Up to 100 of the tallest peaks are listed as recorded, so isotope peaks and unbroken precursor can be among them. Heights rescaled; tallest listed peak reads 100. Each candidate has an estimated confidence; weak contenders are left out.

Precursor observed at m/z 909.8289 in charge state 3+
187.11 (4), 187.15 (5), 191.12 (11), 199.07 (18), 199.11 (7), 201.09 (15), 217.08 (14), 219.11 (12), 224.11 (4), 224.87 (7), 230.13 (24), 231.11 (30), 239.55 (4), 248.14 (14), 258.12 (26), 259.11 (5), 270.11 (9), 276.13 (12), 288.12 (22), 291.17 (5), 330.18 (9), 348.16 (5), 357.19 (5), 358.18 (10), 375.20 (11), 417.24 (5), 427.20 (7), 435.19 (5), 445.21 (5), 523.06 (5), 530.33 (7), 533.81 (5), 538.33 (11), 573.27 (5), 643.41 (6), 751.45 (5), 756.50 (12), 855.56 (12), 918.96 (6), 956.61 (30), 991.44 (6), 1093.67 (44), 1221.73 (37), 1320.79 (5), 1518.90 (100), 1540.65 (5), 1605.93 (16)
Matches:
  QFVSEAFAELSPTVQHTVLLLLER: 99%
Modified residues: none
Elemental formula: C125H199N31O37
Theoretical neutral mass: 2726.4643 Da
Order not shown by the fragments: Q1-F2, S4-L10, P12-T13, L22-R24
Peak annotations:
internal VS: 187.11
internal AF-CO: 191.12
internal SE-H2O: 199.07
internal PT: 199.11
internal EA: 201.09
internal SE: 217.08
internal AF: 219.11
a2: 248.14
b2-H2O: 258.12
b2-NH3: 259.11
internal SEA-H2O: 270.11
b2: 276.13
internal SEA: 288.12
internal EAF: 348.16
b3-H2O: 357.19
b3-NH3: 358.18
b3: 375.20
y3: 417.24
internal SEAF: 435.19
b4-NH3: 445.21
y4: 530.33
y9-H2O++: 538.33
b5-H2O: 573.27
y5: 643.41
y13-NH3++: 751.45
y6: 756.50
y7: 855.56
y8: 956.61
b9-H2O: 991.44
y9: 1093.67
y10: 1221.73
y11: 1320.79
y13: 1518.90
y14: 1605.93

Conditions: Source organism: Priestia megaterium NBRC 15308 = ATCC 14581. Sample details: strain: NBRC 15308 (ATCC 14581). Protein cleavage by trypsin. MS used: Q Exactive.